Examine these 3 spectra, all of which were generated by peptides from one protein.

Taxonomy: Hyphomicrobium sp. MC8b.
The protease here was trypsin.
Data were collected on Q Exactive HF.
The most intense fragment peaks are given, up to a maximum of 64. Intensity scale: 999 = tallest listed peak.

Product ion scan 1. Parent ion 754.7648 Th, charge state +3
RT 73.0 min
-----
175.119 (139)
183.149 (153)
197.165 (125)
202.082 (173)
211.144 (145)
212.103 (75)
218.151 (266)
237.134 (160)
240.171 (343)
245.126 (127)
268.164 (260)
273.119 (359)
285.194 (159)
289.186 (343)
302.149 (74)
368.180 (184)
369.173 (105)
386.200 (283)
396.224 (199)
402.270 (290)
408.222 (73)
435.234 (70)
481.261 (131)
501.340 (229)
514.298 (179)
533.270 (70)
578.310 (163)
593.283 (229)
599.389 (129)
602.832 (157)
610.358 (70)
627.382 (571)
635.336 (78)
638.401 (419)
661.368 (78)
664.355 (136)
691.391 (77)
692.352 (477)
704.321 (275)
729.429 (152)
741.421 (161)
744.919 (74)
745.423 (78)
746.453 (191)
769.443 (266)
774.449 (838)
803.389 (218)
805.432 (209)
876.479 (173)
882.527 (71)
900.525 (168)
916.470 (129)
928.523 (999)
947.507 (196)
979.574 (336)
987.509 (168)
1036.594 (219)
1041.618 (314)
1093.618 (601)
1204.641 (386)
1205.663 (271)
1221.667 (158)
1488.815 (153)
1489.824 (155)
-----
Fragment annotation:
PL-CO internal	183.149
NS internal	202.082
PL internal	211.144
GGP internal	212.103
y2	218.151
HV internal	237.134
FP internal	245.126
PGI internal	268.164
NSA internal	273.119
y3	289.186
FPG internal	302.149
INSA internal	386.200
PGIQ internal	396.224
y4	402.270
LMHV internal	481.261
y5	501.340
b5	514.298
PLMHV internal	578.310
a6	599.389
y12-NH3^2	602.832
b6-NH3	610.358
b6	627.382
y6	638.401
PLMHVI internal	691.391
y15^2	744.919
y15^2+i	745.423
a7	746.453
y7	769.443
b7	774.449
y8	882.527
a9	900.525
b9	928.523
y9	979.574
y10	1036.594
b10	1041.618
y11	1093.618
y12-NH3	1204.641
y12	1221.667
Match: KINSAIFPGIQGGPLMHVIAAK
Certainty: almost certain

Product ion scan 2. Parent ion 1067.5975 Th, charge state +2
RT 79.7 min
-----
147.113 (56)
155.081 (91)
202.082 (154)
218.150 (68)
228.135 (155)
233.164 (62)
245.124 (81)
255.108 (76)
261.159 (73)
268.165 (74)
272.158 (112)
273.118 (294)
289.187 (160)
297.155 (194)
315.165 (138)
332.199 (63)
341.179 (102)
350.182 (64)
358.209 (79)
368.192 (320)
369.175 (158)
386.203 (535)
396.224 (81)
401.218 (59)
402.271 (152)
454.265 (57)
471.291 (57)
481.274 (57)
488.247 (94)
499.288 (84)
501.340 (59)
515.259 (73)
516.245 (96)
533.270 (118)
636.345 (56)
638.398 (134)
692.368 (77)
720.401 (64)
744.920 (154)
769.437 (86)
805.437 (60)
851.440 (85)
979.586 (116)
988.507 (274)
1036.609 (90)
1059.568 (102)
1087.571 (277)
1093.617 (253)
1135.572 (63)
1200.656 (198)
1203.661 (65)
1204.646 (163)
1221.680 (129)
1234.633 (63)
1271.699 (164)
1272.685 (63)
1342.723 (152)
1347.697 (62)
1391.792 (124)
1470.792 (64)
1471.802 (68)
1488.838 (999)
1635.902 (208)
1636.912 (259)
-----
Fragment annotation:
y1	147.113
PG internal	155.081
NS internal	202.082
y2	218.150
b2	228.135
IF-CO internal	233.164
NSA-H2O internal	255.108
IF internal	261.159
PGI internal	268.165
y3-NH3	272.158
NSA internal	273.118
y3	289.187
b3-H2O	297.155
b3	315.165
AIF internal	332.199
a4	358.209
b4-H2O	368.192
b4-NH3	369.175
b4	386.203
PGIQ internal	396.224
y4	402.271
a5	471.291
b5-H2O	481.274
b5	499.288
y5	501.340
y6	638.398
y15^2	744.920
y7	769.437
y9	979.586
y10	1036.609
y11	1093.617
y12-NH3	1204.646
y12	1221.680
y14	1391.792
y15-NH3	1471.802
y15	1488.838
y16	1635.902
y16+i	1636.912
Match: INSAIFPGIQGGPLMHVIAAK
Certainty: almost certain

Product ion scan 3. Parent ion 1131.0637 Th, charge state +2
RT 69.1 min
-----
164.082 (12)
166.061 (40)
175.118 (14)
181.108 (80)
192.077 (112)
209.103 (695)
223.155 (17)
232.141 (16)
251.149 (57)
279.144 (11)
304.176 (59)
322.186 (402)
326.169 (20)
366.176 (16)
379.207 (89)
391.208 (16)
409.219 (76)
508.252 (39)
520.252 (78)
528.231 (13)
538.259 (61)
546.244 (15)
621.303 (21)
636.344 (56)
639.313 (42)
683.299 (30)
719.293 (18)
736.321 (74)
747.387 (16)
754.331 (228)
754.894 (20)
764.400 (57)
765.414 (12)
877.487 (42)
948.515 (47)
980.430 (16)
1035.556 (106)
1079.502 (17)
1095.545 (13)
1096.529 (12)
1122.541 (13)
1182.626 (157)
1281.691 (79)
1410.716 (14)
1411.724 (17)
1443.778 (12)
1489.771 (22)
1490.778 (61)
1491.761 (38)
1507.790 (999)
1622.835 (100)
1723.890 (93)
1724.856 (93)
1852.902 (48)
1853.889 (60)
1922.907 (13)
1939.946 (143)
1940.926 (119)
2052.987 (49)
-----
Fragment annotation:
y1	175.118
a2	181.108
b2	209.103
y2	232.141
y3	379.207
y4	508.252
y5	636.344
y6-NH3	747.387
y6	764.400
y7	877.487
y8	948.515
y9	1035.556
b10	1079.502
y19^2	1095.545
prec-NH3^2	1122.541
y10	1182.626
Match: AHVSETDPEIFSAIQKEFGR
Certainty: highly likely

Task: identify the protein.
Serine hydroxymethyltransferase (glyA, N0BCL8, Hyphomicrobium denitrificans).

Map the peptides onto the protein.
AHVSETDPEIFSAIQKEFGR (18-37), KINSAIFPGIQGGPLMHVIAAK (262-283), INSAIFPGIQGGPLMHVIAAK (263-283).

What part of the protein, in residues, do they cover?
42 of 434 amino acid residues (10%).